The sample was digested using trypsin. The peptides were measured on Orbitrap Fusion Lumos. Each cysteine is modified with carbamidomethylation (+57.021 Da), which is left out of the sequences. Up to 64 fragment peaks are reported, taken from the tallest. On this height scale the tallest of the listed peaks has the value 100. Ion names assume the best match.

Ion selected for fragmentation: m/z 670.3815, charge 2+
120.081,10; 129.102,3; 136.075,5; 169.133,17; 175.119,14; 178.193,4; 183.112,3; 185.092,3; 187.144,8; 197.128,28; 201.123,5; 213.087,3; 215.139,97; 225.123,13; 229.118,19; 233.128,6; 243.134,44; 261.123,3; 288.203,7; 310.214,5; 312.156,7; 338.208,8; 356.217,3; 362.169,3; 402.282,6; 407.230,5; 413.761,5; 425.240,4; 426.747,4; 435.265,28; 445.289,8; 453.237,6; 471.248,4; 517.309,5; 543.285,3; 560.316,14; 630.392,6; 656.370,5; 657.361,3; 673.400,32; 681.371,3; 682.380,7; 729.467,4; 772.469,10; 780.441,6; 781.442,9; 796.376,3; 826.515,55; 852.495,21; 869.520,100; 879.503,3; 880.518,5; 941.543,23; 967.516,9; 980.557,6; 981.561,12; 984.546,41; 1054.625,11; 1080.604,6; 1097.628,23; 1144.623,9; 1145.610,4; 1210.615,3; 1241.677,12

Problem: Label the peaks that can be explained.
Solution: 175.119 is y1 +R | 288.203 is y2 +I | 445.289 is y3 +R[Deamidated] | 560.316 is y4 +D | 673.400 is y5 +L | 772.469 is y6 +V | 869.520 is y7 +P | 435.265 is y7(2+) | 984.546 is y8 +D | 1097.628 is y9 +I | 243.134 is b2 +EI | 356.217 is b3 +I | 471.248 is b4 +D | 543.285 is y4-NH3 | 656.370 is y5-NH3 | 852.495 is y7-NH3 | 426.747 is y7-NH3(2+) | 967.516 is y8-NH3 | 1080.604 is y9-NH3 | 225.123 is b2-H2O | 338.208 is b3-H2O | 453.237 is b4-H2O | 215.139 is a2 | 169.133 is int(PV-CO) | 185.092 is int(DP-CO) | 197.128 is int(PV) | 201.123 is int(ID-CO) | 213.087 is int(DP) | 229.118 is int(ID) | 310.214 is int(PVL) | 312.156 is int(DPV) | 425.240 is int(IDPV)

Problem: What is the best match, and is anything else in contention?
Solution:
1. EIIDPVLDR[Deamidated]IR (0.90)

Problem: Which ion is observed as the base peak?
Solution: The peak at m/z 869.520 belongs to y7, i.e. the last 7 residues (PVLDRIR), charge 1+.